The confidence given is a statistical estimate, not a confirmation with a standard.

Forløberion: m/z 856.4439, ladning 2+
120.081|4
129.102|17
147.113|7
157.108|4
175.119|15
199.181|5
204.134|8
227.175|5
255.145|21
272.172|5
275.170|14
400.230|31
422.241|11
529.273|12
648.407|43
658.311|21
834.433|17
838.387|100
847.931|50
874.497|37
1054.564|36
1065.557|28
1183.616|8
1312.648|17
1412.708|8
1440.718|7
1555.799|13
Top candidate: RKDEEPTPFSGPVPR
Assignment confidence: good
Elemental formula: C75H118N22O24
Theoretical neutral mass: 1710.8689 Da
Error: +2.5 ppm
Matched intensity: 46%
Source protein: Uncharacterized membrane protein At3g27390 (At3g27390, Q8GUM4)
Species: Arabidopsis thaliana
Order not shown by the fragments: K2-D3, P6-V13
Peak labels: 120.08 = imm F; 157.11 = y1-H2O; 175.12 = y1; 255.15 = y2-NH3; 272.17 = y2; 400.23 = b3; 529.27 = b4; 658.31 = b5; 847.93 = parent-NH3++; 1054.56 = y10; 1183.62 = y11; 1312.65 = y12; 1412.71 = a13; 1440.72 = b13; 1555.80 = y14

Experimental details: Sampled organism(s): Arabidopsis thaliana. Experimental condition: strain: Col-0; material: roots; treatment: naphthyl acetic acid; dose: 5 µM; time: 3 days after treatment (17 days growth); medium: 0.3x Murashige and Skoog, 1% sucrose, liquid; extract: anti-GFP co-immunoprecipitation of crosslinked microsomes. enzyme=trypsin. Which instrument? Q Exactive.